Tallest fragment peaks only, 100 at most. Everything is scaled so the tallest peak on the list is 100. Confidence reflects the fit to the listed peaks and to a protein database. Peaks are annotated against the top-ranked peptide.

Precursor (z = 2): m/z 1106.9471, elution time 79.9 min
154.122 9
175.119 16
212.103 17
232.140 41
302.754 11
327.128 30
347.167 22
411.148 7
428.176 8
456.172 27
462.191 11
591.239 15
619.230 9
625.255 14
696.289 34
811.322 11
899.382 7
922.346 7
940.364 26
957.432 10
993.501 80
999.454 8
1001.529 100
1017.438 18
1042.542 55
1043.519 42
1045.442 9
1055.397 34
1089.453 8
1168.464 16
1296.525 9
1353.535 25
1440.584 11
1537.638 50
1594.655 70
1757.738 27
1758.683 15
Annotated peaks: 175.12 [y1 +R], 232.14 [y2 +G], 347.17 [y3 +D], 462.19 [y4 +D], 625.26 [y5 +Y], 696.29 [y6 +A], 811.32 [y7 +D], 940.36 [y8 +E], 1055.40 [y9 +D], 1168.46 [y10 +I], 1296.53 [y11 +Q], 1353.54 [y12 +G], 1440.58 [y13 +S], 1537.64 [y14 +P], 1594.66 [y15 +G], 1757.74 [y16 +Y], 212.10 [b2 +PN], 327.13 [b3 +D], 456.17 [b4 +E], 619.23 [b5 +Y], 922.35 [y8-H2O], 428.18 [a4], 591.24 [a5]
Candidates:
#1 PNDEYGPSGQIDEDAYDDGR (0.99)
Modified residues: none
Calculated monoisotopic mass: 2211.8829 Da
Precursor error: -1.5 ppm
Intensity explained: 58%
Residues the ladder does not order: P1-N2

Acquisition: Sample species: Chlamydomonas reinhardtii. Sample details: material: cells; extract: N-terminal peptides enriched by strong cation exchange; mix: wild type (light label) and metacaspase mutant (heavy label). The peptides result from digestion with trypsin. Fragmentation: HCD; instrument: Q Exactive HF.